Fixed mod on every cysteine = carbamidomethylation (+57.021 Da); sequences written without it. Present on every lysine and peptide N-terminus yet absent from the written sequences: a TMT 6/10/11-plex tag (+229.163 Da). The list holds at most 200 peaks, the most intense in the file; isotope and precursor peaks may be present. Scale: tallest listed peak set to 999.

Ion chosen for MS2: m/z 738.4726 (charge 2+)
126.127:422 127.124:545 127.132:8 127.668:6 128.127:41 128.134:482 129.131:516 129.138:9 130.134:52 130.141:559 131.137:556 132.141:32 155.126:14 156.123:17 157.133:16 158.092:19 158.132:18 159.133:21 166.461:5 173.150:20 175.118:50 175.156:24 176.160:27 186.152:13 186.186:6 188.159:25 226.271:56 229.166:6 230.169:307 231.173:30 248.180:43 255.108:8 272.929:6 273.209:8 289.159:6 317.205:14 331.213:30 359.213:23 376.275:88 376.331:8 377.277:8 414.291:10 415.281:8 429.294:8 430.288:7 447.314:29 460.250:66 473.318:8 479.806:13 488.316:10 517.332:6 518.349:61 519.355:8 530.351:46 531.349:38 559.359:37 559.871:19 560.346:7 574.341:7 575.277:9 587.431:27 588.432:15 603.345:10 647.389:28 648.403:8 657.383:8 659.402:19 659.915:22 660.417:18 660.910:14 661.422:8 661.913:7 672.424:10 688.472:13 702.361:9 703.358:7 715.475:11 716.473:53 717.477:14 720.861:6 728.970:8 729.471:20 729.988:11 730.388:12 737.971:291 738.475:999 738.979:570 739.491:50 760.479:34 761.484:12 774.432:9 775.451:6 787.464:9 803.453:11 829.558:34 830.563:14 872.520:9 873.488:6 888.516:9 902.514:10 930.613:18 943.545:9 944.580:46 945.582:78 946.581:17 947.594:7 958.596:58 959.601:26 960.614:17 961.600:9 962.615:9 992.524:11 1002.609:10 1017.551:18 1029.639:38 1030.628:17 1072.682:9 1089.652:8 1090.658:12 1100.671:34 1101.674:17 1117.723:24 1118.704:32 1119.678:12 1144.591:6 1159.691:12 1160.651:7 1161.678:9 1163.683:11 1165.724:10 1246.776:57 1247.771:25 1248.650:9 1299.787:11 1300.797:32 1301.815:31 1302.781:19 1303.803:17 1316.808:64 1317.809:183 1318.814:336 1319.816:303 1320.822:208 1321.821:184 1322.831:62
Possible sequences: {"EKLEAAK": "95%"}
Modifications: only the fixed ones | Formula: C58[13C]12H121N12[15N]3O18 | Monoisotopic mass: 1474.9328 Da | Error: -1.4 ppm | Bonds covered: 6 of 6 | Precursor neutral mass: 1474.931 Da | Residues the ladder does not order: none
What each peak is:
- tag reporter, 126.127
- tag reporter, 127.124
- tag reporter, 127.132
- tag reporter, 128.127
- tag reporter, 128.134
- tag reporter, 129.131
- tag reporter, 129.138
- tag reporter, 130.134
- tag reporter, 130.141
- tag reporter, 131.137
- tag reporter isotope, 132.141
- whole tag, 230.169
- whole tag isotope, 231.173
- a1, 331.213
- b1, 359.213
- y1, 376.275
- y1 isotope, 377.277
- y2-17, 430.288
- y2, 447.314
- b4(2+), 479.806
- y3, 518.349
- y3 isotope, 519.355
- y4, 647.389
- a2, 688.472
- b2, 716.473
- b2 isotope, 717.477
- precursor-18(2+), 729.471
- precursor(2+), 738.475
- precursor(2+) isotope, 738.979
- y5, 760.479
- y5 isotope, 761.484
- b3, 829.558
- b3 isotope, 830.563
- b4, 958.596
- b4 isotope, 959.601
- b5, 1029.639
- a6, 1072.682
- b6, 1100.671
- b6 isotope, 1101.674
- y6, 1117.723

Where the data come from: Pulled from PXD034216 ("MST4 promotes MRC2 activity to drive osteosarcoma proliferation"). Sample from Homo sapiens. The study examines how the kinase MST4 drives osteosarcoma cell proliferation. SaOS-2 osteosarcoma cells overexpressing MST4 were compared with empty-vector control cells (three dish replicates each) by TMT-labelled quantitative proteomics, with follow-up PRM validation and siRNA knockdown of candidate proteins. Digestion: trypsin. Fragmentation by HCD; spectra measured on Orbitrap Fusion.